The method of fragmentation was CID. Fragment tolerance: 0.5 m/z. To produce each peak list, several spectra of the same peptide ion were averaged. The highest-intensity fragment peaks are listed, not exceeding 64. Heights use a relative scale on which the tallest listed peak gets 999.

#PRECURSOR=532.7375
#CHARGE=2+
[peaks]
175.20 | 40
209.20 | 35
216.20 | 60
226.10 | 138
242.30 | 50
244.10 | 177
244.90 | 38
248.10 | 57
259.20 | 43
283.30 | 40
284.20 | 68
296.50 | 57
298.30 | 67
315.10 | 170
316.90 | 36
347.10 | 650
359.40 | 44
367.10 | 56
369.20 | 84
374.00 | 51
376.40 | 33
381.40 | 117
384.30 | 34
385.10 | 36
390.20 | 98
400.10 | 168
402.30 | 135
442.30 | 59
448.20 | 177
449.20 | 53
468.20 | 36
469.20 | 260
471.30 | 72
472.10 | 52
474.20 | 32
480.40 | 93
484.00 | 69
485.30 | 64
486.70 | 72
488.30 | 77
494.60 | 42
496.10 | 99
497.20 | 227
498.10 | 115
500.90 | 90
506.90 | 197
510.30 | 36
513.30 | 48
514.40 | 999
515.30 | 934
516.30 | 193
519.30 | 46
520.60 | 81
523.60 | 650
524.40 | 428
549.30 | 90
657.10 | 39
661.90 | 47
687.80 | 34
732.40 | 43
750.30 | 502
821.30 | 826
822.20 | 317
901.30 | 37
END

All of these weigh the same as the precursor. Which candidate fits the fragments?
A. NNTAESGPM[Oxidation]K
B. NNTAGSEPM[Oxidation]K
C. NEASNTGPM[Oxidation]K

Best fit: C
Per candidate, the matched b and y ions number 1 for A, 1 for B and 8 for C.

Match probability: 99%
Peaks accounted for:
  226.10 b2-H2O
  244.10 b2
  315.10 b3
  385.10 b4-NH3
  402.30 b4 or y8-H2O++
  448.20 y4
  449.20 y4 13C
  523.60 precursor-H2O++
  549.30 y5
  732.40 y7-H2O
  750.30 y7
  821.30 y8
  822.20 y8 13C
  901.30 b9-NH3